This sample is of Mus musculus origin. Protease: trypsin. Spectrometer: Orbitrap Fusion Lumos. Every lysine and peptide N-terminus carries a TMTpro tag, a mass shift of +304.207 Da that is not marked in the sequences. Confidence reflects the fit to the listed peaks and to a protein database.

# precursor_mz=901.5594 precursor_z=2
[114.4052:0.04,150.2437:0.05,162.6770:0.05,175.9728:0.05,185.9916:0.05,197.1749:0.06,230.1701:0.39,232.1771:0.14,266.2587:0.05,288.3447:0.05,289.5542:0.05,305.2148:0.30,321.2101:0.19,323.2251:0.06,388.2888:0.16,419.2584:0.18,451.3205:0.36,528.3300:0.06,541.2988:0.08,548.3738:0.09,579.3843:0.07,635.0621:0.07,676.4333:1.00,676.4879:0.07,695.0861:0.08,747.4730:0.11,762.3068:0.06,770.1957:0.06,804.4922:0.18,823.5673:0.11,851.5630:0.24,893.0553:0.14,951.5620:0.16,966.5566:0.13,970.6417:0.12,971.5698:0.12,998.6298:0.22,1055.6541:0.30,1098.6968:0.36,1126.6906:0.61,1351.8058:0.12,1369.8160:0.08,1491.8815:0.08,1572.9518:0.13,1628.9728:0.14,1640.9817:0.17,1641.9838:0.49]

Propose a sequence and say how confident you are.
NKFGAPQK
Reliability: 99%

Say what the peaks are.
intact tag = 305.2148, b1 = 419.2584, y1 = 451.3205, b4^2 = 528.3300, y2 = 579.3843, y3 = 676.4333, y4 = 747.4730, y5 = 804.4922, a2 = 823.5673, b2 = 851.5630, parent-NH3^2 = 893.0553, y6 = 951.5620, a3 = 970.6417, b3 = 998.6298, b4 = 1055.6541, a5 = 1098.6968, b5 = 1126.6906, b7 = 1351.8058

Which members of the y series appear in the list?
y1, y2, y3, y4, y5 and y6.

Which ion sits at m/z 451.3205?
The ion observed at m/z 451.3205 is y1. It represents the last residue (K), charge 1+.